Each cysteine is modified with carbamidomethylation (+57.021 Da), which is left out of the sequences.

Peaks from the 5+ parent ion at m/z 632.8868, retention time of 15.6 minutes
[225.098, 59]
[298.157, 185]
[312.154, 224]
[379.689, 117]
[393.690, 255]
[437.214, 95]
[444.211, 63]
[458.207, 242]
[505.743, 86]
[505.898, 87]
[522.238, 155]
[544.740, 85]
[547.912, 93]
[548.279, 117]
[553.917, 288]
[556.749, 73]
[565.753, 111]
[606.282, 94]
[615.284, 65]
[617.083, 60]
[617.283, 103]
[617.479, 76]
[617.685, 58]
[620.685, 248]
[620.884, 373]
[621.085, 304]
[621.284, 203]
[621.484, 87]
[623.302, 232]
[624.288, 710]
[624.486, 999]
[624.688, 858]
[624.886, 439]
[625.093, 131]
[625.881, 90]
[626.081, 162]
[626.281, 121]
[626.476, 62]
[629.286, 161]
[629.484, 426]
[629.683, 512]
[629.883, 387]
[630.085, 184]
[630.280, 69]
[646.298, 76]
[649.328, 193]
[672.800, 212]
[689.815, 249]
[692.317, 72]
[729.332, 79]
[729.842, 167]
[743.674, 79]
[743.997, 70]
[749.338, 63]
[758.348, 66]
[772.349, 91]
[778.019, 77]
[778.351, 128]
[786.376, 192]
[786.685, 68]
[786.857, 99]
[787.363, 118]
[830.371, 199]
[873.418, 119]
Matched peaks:
| m/z | ion |
|---|---|
| 548.279 | y5 |
| 649.328 | y6 |
| 873.418 | y8 |
| 437.214 | y8^2 |
| 505.743 | y9^2 |
| 646.298 | y12^2 |
| 689.815 | y13^2 |
| 758.348 | y14^2 |
| 505.898 | y14^3 |
| 786.857 | y15^2 |
| 830.371 | y16^2 |
| 553.917 | y16^3 |
| 606.282 | y17^3 |
| 749.338 | y21^3 |
| 621.484 | y28^5 |
| 623.302 | b6 |
| 312.154 | b6^2 |
| 393.690 | b7^2 |
| 458.207 | b8^2 |
| 522.238 | b9^2 |
| 565.753 | b10^2 |
| 615.284 | b11^2 |
| 672.800 | b12^2 |
| 778.351 | y15-17^2 |
| 556.749 | b10-18^2 |
| 629.286 | p-18^5 |
| 629.484 | p-17^5 |
| 444.211 | EQSV internal |
| 629.683 | p-17^5 M+1 |
| 629.883 | p-17^5 M+2 |
| 630.085 | p-17^5 M+3 |
| 787.363 | y15^2 M+1 |
Rank 1: GRQGSHYEQSVDR[Deamidated]SGHSGSHHSHTTSQGR 85%
Share of listed intensity explained: 46% | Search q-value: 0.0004 | From protein: Filaggrin (FLG, P20930) | Protein positions: 3444-3472

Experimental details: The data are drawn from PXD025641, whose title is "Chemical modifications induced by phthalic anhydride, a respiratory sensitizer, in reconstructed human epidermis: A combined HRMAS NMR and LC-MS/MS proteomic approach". The sample material stems from Homo sapiens. Sample conditions: material: reconstructed human epidermis. Proteolysis: trypsin. Acquired on Q Exactive HF.